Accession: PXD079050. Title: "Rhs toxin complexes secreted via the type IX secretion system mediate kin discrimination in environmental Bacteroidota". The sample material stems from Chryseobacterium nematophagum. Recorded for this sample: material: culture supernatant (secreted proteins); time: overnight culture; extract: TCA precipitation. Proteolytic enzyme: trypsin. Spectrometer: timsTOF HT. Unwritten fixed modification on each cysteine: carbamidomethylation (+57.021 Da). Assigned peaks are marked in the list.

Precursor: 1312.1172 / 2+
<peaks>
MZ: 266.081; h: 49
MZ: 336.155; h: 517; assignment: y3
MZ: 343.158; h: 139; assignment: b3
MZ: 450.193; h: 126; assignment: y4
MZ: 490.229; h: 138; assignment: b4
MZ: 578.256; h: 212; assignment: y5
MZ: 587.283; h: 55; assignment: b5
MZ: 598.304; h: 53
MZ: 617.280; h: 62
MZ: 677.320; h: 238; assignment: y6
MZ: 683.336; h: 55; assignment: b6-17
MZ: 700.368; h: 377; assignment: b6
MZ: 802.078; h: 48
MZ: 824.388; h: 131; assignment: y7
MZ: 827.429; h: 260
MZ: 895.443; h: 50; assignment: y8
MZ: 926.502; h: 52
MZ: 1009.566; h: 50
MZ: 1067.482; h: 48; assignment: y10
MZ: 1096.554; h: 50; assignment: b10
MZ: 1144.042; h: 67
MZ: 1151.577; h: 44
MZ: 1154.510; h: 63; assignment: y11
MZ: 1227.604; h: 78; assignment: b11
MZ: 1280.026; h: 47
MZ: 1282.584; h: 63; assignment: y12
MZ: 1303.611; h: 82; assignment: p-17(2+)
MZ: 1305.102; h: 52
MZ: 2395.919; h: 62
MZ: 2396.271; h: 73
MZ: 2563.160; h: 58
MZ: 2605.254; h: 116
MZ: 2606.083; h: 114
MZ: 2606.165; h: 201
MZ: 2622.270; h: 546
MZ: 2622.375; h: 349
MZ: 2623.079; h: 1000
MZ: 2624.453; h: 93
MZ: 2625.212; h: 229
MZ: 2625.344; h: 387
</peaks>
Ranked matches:
* NEVFPIPLDAMNQSN(+0.98)GAFVQNPGY 95%
Calculated mass: 2622.2061 Da | Mass error: +5.3 ppm | Share of listed intensity explained: 38% | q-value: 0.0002 | Protein's organism: Chryseobacterium nematophagum | Measured neutral mass: 2622.220 Da | Order not shown by the fragments: N1-V3, P7-A10, N15-G16, P22-Y24